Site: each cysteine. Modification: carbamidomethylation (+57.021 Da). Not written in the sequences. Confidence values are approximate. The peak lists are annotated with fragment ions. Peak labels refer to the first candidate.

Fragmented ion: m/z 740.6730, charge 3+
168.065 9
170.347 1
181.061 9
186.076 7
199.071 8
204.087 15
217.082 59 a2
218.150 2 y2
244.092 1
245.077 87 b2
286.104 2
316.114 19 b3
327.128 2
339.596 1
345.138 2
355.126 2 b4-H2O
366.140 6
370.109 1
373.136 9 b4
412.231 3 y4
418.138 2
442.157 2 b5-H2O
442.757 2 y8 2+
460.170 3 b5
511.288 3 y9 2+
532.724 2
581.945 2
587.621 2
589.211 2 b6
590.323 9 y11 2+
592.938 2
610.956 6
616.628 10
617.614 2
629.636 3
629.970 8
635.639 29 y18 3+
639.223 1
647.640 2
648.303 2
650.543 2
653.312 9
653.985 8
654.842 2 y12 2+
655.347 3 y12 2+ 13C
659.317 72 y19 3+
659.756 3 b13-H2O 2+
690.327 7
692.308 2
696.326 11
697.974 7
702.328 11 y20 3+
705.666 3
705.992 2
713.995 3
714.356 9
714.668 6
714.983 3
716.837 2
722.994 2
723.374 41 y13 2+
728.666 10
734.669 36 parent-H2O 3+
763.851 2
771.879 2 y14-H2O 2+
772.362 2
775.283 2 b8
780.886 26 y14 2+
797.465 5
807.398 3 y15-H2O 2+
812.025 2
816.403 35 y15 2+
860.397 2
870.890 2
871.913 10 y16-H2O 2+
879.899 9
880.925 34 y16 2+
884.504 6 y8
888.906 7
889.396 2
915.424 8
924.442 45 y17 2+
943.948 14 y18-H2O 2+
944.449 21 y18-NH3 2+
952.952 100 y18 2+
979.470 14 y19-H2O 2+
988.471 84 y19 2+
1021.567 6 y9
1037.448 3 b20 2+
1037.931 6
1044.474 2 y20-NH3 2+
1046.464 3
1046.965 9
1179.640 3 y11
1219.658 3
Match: DEAGSEADHEGTHSTKRGHAK, 99%
Modified residues: none
Elemental formula: C88H138N32O36
Calculated mass: 2218.9951 Da
Intensity explained: 76%
Cleavages seen: 15 of 20
From protein: Fibrinogen alpha chain (FGA, P02671)
Taxon: Homo sapiens
Precursor neutral mass: 2218.997 Da
Stretches of unproven order: G11-T12, S14-R17, G18-H19

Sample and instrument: The analysed material came from Homo sapiens. Breast milk peptide extracts analysed by HPLC-high resolution MS/MS on a Q Exactive instrument; peptides matched to bovine milk proteins. Sample details: material: breast milk. The technique used to fragment the peptides was HCD.